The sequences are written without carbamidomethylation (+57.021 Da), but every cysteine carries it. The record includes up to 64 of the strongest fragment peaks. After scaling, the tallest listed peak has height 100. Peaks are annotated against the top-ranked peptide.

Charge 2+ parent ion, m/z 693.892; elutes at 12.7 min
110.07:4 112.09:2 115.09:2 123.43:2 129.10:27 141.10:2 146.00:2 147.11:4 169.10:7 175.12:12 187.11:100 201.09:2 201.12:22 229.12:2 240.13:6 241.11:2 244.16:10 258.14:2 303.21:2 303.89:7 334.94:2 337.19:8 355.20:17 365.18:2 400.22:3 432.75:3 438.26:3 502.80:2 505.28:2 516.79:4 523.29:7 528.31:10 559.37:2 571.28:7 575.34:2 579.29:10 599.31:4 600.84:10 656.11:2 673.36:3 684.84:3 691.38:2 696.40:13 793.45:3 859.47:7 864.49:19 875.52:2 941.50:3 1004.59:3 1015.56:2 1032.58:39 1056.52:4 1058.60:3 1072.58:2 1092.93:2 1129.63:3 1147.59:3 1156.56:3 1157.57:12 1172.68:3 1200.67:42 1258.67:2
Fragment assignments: y2-H2O at 169.10 | y2 at 187.11 | int(EA) at 201.09 | b2-H2O at 240.13 | b2 at 258.14 | y4-H2O at 337.19 | y4 at 355.20 | b4 at 400.22 | b9^2 at 432.75 | int(PAPAPA) at 505.28 | b11^2 at 516.79 | y6 at 523.29 | b5 at 528.31 | b13^2 at 600.84 | y8 at 691.38 | b7 at 696.40 | b8 at 793.45 | y10 at 859.47 | b9 at 864.49 | a11 at 1004.59 | b11-NH3 at 1015.56 | b11 at 1032.58 | y12 at 1058.60 | b12 at 1129.63 | a13 at 1172.68 | b13 at 1200.67 | y14 at 1258.67
Proposed peptides:
* KEAAKPAPAPAPAPA 99%
Calculated mass: 1385.7667 Da; Share of listed intensity explained: 65%; Source protein: Myosin light chain 4 (MYL4, P12829); Residues: 10-24; Organism: Homo sapiens; Precursor neutral mass: 1385.769 Da; Order not shown by the fragments: P6-A7, P10-A11, P14-A15

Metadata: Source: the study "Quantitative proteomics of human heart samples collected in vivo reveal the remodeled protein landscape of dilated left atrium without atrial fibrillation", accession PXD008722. Species of origin: Homo sapiens. Experimental condition: material: right atrium biopsy; clinical group: mitral valve regurgitation; fraction: 2. The sample was digested using trypsin. Instrument and fragmentation method: Q Exactive, HCD.